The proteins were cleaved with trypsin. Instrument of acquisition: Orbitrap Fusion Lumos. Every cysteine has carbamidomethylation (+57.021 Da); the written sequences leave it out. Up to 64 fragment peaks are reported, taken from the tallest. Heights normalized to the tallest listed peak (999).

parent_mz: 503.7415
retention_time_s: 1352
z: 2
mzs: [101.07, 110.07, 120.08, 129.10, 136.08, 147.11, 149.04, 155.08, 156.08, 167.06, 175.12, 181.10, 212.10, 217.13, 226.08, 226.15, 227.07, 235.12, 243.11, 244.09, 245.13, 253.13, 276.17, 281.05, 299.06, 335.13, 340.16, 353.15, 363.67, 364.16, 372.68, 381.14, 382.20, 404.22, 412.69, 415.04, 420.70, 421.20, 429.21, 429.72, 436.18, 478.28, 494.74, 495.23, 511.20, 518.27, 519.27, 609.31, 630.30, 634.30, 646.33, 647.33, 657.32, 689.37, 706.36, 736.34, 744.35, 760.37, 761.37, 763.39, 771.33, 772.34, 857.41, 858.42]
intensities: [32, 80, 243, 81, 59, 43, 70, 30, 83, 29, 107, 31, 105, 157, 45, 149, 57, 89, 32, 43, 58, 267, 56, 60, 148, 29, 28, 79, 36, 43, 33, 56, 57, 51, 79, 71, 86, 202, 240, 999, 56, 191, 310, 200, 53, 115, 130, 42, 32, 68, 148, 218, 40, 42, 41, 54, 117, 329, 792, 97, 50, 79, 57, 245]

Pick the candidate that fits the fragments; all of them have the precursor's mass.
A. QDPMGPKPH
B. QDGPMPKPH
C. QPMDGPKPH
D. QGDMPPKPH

B = QDGPMPKPH. The matched b and y ions number 6 for A, 8 for B, 3 for C and 4 for D.

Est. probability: 99%
Matched peaks:
y1+ 156.08
y2+ 253.13
y4+ 478.28
y5+ 609.31
y6+ 706.36
y7+ 763.39
y7++ 382.20
b2+ 244.09
y2-H2O+ 235.12
b2-H2O+ 226.08
b2-NH3+ 227.07
b4-NH3+ 381.14
b5-H2O+ 511.20
b7-H2O+ 736.34
a1+ 101.07
p-H2O++ 494.74
p-NH3++ 495.23
H immonium 110.07